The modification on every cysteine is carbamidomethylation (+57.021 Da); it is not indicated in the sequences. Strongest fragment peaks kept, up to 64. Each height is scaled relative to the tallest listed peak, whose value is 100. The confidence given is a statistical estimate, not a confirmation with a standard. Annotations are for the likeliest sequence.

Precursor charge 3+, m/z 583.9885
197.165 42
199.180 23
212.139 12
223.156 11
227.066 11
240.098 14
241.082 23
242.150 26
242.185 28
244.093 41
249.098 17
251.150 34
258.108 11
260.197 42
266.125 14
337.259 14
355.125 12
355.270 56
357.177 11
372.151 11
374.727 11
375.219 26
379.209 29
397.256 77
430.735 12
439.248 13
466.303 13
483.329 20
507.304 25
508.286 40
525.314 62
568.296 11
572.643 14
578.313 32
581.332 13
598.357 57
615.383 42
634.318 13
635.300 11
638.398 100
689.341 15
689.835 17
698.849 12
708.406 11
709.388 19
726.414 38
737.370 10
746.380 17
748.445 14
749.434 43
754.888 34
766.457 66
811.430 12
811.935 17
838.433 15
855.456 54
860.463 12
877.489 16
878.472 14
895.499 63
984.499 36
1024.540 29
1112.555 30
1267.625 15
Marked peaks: 260.197 -> y2 | 397.256 -> y3 | 525.314 -> y4 | 638.398 -> y5 | 766.457 -> y6 | 895.499 -> y7 | 1024.540 -> y8 | 1267.625 -> y10 | 634.318 -> y10^2 | 754.888 -> y12^2 | 811.430 -> y13^2 | 242.185 -> b2 | 355.270 -> b3 | 483.329 -> b4 | 598.357 -> b5 | 726.414 -> b6 | 855.456 -> b7 | 984.499 -> b8 | 1112.555 -> b9 | 507.304 -> y4-H2O | 508.286 -> y4-NH3 | 749.434 -> y6-NH3 | 375.219 -> y6-NH3^2 | 877.489 -> y7-H2O | 878.472 -> y7-NH3 | 439.248 -> y7-H2O^2 | 568.296 -> y9-NH3^2 | 689.341 -> y11-H2O^2 | 689.835 -> y11-NH3^2 | 746.380 -> y12-NH3^2 | 337.259 -> b3-H2O | 466.303 -> b4-NH3 | 581.332 -> b5-NH3 | 708.406 -> b6-H2O | 709.388 -> b6-NH3 | 838.433 -> b7-NH3 | 737.370 -> b12-NH3^2 | 578.313 -> precursor-NH3^3 | 223.156 -> HL-CO internal | 242.150 -> IQ internal | 244.093 -> QD internal | 251.150 -> HL internal | 258.108 -> QQ(deam) internal | 266.125 -> QH internal | 357.177 -> IQD internal | 372.151 -> QDQ internal | 379.209 -> IQH internal | 811.935 -> y13^2+i
Sequences that fit: {"KLIQDQQ(deam)EQIQHLK": "99%"}
PTMs: deamidation on Q7 | Molecular formula: C76H128N22O25 | Bonds covered: 12 of 13 | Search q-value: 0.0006 | Source protein: DNA repair protein RAD50 (RAD50, Q92878) | Species: Homo sapiens

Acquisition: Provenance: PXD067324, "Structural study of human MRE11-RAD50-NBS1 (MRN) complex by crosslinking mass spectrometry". Sample organism: Homo sapiens. MRN (Expi293F) with 80 bp dsDNA, ATP and ATM crosslinked with BS3, SDS-PAGE, in-gel trypsin digestion, C18 StageTips; EASY-nLC 1200 55 cm C18 column, Orbitrap Exploris 480 DDA top10, stepped HCD; xiSEARCH crosslink search. Proteins were cut into peptides with trypsin. The experiment used Orbitrap Exploris 480 as its mass spectrometer. Fragment m/z values are singly charged equivalents where a charge could be assigned, and as recorded otherwise.